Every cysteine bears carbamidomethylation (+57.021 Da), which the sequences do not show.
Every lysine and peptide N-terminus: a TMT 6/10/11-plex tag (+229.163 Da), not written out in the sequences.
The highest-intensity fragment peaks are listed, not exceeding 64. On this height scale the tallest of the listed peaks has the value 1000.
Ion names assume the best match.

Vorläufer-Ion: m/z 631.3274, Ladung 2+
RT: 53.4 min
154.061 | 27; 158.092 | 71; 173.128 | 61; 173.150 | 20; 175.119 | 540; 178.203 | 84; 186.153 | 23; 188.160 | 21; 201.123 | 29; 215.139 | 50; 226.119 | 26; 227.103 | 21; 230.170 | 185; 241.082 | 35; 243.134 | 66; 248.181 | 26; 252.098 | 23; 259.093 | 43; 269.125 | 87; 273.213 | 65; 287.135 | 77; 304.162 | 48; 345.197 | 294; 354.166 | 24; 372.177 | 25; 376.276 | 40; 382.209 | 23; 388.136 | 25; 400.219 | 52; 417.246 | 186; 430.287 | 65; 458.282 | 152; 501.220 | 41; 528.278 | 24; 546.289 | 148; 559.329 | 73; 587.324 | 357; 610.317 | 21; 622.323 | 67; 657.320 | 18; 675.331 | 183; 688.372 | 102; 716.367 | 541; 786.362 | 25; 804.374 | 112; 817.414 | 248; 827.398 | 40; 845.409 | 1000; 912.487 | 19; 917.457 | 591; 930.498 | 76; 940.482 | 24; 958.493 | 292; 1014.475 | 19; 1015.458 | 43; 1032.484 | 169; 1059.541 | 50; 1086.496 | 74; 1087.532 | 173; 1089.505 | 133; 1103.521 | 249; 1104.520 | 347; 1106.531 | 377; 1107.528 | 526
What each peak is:
y1 +R: 175.119
y2 +E: 304.162
y3 +L: 417.246
y4 +E: 546.289
y5 +E: 675.331
y6 +E: 804.374
y7 +L: 917.457
b1 +D: 345.197
b2 +L: 458.282
b3 +E: 587.324
b4 +E: 716.367
b5 +E: 845.409
b6 +L: 958.493
b7 +E: 1087.532
y1-NH3: 158.092
y2-NH3: 287.135
y3-NH3: 400.219
y4-H2O: 528.278
y5-H2O: 657.320
y6-H2O: 786.362
b5-H2O: 827.398
b6-H2O: 940.482
a2: 430.287
a3: 559.329
a4: 688.372
a5: 817.414
a6: 930.498
a7: 1059.541
precursor-H2O²⁺: 622.323
internal LE-CO: 215.139
internal EE-H2O: 241.082
internal LE: 243.134
internal EE: 259.093
internal LEE-H2O: 354.166
internal LEE: 372.177
internal EEE: 388.136
internal LEEE: 501.220
intact tag: 230.170
Sequences that fit:
  DLEEELER	99%
Mods: only the fixed ones
Explained intensity: 71%
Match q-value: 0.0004
Source protein: Melanoma inhibitory activity protein 2 (Mia2, Q91ZV0)
Organism: Mus musculus

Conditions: The biological material was derived from Mus musculus. Digestion of the proteins employed trypsin. Note that the data were acquired on Orbitrap Fusion Lumos with HCD fragmentation.